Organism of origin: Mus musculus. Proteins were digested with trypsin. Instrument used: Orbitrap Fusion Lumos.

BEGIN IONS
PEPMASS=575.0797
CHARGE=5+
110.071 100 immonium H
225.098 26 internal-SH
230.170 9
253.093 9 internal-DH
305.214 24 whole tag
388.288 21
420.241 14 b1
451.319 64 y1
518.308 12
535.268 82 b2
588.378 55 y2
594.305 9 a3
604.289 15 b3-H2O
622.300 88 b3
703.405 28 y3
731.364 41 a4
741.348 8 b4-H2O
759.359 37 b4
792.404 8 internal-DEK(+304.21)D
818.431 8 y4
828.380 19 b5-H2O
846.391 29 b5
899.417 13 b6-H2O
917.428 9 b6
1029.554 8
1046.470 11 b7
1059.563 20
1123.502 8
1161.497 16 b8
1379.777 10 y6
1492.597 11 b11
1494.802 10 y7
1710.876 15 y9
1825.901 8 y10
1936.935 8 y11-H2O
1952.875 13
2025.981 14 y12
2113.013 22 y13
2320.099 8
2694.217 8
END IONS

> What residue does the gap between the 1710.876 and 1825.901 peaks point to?
Delta = 115.025; match: aspartate (D) (residue mass 115.027).

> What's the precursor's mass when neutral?
2870.362 Da, which is the difference m/z − 1.00728 multiplied by 5.

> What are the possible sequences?
(+304.21)-DDSHSAEDSEDEK(+304.21)DDHK(+304.21), 99%

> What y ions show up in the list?
y1, y2, y3, y4, y6, y7, y9, y10, y12 and y13.